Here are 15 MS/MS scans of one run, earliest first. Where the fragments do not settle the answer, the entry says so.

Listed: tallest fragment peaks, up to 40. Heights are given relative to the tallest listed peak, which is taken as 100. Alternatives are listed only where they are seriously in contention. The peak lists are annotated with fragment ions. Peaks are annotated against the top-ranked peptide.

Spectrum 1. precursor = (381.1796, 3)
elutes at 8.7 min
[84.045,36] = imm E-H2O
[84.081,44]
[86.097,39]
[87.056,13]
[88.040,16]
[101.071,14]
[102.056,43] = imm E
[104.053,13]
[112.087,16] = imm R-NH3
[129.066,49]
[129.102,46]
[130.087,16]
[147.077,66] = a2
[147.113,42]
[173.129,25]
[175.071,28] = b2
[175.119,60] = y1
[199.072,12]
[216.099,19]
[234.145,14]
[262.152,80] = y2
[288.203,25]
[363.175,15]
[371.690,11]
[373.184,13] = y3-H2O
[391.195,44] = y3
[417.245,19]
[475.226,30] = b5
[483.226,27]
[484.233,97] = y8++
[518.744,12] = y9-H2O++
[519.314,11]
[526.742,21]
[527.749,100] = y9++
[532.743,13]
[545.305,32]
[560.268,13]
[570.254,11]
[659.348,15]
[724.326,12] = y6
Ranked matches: {"SSSRGP(+15.99)YESR": "60%"}
Measured neutral mass: 1140.517 Da

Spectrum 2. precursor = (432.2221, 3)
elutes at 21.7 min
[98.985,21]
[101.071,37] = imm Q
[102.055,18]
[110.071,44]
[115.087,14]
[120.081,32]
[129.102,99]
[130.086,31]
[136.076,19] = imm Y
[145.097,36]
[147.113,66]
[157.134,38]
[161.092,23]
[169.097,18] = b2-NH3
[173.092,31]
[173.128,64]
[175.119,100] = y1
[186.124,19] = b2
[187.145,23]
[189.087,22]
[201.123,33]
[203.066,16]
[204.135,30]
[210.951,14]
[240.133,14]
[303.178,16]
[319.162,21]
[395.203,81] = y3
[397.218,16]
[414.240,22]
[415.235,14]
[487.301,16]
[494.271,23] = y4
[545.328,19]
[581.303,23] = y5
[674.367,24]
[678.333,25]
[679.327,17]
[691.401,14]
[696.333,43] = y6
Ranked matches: {"GKGNLQDSVGYR via the M+1 peak": "95%"}
Cleavages seen: 6 of 11 | Measured neutral mass: 1293.644 Da (M+1 peak)

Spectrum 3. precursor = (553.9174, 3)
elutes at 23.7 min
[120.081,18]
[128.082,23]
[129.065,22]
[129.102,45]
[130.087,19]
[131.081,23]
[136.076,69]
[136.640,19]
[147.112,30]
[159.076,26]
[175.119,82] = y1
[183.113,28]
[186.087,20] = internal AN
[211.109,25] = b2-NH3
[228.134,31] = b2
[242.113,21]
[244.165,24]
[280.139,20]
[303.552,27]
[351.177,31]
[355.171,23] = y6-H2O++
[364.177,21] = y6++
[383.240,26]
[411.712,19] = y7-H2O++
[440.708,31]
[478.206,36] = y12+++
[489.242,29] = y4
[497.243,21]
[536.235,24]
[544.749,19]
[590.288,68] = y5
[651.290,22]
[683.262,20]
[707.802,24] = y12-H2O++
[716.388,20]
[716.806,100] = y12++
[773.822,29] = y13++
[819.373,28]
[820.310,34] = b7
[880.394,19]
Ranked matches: {"LNPNDEDIHTANER and a sodium ion in place of a proton (+21.982 Da), position not fixed by the fragments": "90%"}
Measured neutral mass: 1658.730 Da

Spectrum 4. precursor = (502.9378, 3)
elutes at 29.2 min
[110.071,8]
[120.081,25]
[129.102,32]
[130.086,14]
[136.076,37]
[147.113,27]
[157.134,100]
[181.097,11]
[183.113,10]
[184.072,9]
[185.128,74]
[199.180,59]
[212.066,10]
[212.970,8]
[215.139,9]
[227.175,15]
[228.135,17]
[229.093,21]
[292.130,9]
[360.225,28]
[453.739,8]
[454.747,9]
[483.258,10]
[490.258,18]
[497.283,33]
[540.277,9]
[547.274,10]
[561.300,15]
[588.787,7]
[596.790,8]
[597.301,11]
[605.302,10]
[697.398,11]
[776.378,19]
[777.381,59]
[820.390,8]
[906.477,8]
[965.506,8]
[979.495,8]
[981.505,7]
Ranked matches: no confident match
Measured neutral mass: 1505.792 Da

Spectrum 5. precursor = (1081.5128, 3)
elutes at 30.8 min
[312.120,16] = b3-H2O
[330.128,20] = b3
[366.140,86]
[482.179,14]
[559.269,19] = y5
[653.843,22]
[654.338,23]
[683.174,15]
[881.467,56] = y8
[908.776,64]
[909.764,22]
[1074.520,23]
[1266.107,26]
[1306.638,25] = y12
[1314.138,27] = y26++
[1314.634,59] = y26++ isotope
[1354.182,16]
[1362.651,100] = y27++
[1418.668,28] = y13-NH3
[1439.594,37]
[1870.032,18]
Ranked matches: {"EEASTPPPSQAPQGPSSASEPQEAPPKPAEDK via the M+1 peak": "60%"}
Measured neutral mass: 3241.517 Da (M+1 peak)

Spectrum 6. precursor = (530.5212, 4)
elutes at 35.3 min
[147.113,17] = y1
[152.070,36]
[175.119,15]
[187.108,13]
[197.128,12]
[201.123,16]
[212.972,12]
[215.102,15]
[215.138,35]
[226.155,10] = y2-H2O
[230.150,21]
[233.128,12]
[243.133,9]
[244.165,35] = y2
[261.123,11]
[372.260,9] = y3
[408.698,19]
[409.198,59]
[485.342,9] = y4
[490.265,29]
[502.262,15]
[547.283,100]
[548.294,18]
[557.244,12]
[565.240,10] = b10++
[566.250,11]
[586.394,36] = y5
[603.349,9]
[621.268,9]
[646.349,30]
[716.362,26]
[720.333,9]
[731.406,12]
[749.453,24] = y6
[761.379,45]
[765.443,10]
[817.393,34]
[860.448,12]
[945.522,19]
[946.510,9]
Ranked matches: {"YGM(+31.99)NPHQTPAQLYTLKPK": "35%"}
Measured neutral mass: 2118.056 Da

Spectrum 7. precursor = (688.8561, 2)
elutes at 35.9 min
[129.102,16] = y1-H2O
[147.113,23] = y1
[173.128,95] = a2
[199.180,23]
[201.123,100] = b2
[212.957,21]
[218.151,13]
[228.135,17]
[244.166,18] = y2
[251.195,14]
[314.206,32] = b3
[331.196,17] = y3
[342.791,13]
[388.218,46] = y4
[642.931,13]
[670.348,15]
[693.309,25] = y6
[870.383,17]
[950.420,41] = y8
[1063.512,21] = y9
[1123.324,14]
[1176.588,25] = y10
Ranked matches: {"TVIIEQSW(+31.99)GSPK": "85%"}
Cleavages seen: 8 of 11 | Measured neutral mass: 1375.698 Da

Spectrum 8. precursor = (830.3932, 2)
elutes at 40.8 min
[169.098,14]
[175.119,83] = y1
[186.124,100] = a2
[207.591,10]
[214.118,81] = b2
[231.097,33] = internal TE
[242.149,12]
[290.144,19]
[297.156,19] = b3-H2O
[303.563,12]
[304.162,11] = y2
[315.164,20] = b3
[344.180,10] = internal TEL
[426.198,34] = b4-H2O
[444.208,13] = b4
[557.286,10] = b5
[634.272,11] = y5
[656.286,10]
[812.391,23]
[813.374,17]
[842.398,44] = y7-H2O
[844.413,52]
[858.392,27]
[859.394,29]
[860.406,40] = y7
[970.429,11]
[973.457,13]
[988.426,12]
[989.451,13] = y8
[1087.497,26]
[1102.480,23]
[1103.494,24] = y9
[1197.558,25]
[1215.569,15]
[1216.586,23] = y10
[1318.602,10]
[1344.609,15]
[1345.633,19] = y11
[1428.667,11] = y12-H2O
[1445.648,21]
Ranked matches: {"NVTELNEP(+15.99)LSNEER": "70%"}
Measured neutral mass: 1658.772 Da

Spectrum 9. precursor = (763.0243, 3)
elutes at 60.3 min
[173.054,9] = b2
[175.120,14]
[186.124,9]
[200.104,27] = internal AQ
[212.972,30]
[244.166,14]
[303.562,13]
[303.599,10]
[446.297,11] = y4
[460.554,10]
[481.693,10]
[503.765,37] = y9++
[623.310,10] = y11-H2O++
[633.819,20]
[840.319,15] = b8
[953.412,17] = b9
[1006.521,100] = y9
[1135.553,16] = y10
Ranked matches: {"N(+0.98)GSC(+71.04)GVSYIAQEPGNYEVSIK": "85%"}
Cleavages seen: 6 of 20 | Measured neutral mass: 2286.051 Da

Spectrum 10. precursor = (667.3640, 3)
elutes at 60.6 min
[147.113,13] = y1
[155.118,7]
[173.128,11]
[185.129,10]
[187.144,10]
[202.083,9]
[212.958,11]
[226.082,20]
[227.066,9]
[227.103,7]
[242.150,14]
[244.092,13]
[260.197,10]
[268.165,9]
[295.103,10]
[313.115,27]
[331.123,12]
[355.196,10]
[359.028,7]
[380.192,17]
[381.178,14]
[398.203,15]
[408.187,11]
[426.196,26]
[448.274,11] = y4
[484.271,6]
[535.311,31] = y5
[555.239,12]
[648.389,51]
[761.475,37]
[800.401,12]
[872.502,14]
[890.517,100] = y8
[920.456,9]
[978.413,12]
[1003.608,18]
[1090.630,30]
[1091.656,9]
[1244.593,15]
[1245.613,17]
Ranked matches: {"YIATVTSISGDLKNSSLTK via the M+2 peak": "35%"}
Measured neutral mass: 1999.070 Da (M+2 peak)

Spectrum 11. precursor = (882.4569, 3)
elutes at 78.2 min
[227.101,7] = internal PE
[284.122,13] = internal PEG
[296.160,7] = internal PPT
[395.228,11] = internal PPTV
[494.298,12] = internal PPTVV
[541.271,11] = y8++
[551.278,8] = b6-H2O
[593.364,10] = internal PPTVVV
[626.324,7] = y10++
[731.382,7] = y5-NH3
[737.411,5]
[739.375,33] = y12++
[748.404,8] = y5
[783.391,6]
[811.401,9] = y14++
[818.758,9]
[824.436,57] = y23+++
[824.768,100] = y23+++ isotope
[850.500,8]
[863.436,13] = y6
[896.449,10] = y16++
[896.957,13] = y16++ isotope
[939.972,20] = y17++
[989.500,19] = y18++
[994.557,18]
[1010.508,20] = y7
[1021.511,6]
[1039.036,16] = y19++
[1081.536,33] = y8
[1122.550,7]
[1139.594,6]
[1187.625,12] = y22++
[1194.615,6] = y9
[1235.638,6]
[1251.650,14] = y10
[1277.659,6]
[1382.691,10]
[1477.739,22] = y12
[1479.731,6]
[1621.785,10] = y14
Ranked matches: {"SSPPTVVVSGIGSPEGIAFDW(+31.99)INKR": "85%"}
Cleavages seen: 14 of 24 | Measured neutral mass: 2644.349 Da

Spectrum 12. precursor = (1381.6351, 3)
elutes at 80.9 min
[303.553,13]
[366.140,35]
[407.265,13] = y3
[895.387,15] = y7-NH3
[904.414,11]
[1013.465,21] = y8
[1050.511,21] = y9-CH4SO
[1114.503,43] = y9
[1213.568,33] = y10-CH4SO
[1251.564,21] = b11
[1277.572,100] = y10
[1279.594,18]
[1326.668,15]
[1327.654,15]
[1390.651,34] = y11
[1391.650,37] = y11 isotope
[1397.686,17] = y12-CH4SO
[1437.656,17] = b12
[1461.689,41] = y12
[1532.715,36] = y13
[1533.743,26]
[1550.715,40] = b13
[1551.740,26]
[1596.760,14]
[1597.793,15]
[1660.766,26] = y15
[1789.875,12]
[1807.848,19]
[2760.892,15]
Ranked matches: {"TGSNLSYDIHYWIGQASSQDEQGAAAIYTTQM(+15.99)DDFLK via the M+2 peak": "75%", "TGSNLSYDIHYWIGQ(+0.98)ASSQDEQGAAAIYTTQM(+15.99)DDFLK via the M+1 peak": "10%"}
Measured neutral mass: 4141.883 Da (M+2 peak)

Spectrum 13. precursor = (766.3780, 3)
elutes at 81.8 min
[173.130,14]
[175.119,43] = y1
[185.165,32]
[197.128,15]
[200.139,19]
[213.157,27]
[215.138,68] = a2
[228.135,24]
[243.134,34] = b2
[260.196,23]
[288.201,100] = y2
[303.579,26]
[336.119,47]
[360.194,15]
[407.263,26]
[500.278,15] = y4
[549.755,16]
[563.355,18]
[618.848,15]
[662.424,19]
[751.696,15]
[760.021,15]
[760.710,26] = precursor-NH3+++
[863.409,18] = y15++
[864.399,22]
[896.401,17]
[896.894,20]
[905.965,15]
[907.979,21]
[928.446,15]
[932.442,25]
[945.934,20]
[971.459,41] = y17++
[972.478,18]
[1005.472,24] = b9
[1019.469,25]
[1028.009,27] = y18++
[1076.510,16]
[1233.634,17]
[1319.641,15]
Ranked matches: {"ELLSEASFQEALQESIPDIR with a sodium ion in place of a proton (+21.982 Da) (unlocalised)": "25%"}
Measured neutral mass: 2296.112 Da

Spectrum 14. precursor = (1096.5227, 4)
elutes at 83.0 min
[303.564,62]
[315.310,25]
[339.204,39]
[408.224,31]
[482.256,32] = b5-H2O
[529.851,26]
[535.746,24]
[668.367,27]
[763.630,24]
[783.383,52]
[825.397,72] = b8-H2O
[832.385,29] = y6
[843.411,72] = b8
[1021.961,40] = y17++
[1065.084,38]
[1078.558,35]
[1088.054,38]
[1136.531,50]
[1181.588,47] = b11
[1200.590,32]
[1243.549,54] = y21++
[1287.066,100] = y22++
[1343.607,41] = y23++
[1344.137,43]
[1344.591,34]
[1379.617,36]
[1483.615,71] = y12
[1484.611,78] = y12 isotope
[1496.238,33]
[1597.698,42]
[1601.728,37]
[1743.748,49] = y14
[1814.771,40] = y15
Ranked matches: {"ELGSIDEVPQISLEDALSSQEVEVAFIC(+71.04)SESSSHEDYIR via the M+1 peak": "90%"}
Cleavages seen: 10 of 38 | Measured neutral mass: 4382.062 Da (M+1 peak)

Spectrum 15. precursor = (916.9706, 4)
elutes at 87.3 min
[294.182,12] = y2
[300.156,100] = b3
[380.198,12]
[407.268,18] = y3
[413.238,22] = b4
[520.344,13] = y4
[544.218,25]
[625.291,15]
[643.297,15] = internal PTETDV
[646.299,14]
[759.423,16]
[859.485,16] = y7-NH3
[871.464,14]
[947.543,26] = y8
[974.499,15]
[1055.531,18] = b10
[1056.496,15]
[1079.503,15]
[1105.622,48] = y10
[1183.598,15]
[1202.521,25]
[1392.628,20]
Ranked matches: {"DAILPTETDVSLDEDLALSTETEVSAAQDILLFK via the M+2 peak": "60%"}
Measured neutral mass: 3663.853 Da (M+2 peak)

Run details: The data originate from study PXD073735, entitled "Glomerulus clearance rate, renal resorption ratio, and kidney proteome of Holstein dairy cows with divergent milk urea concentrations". Taxon: Bos taurus. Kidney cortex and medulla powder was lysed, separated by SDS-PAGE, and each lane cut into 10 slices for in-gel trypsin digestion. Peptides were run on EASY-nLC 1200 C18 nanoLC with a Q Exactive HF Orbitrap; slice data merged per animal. The sample: strain: German Holstein; material: kidney cortex and medulla; medium: total mixed ration, 15% crude protein. Peptides were produced with trypsin as the protease. Note that the instrument was Q Exactive HF.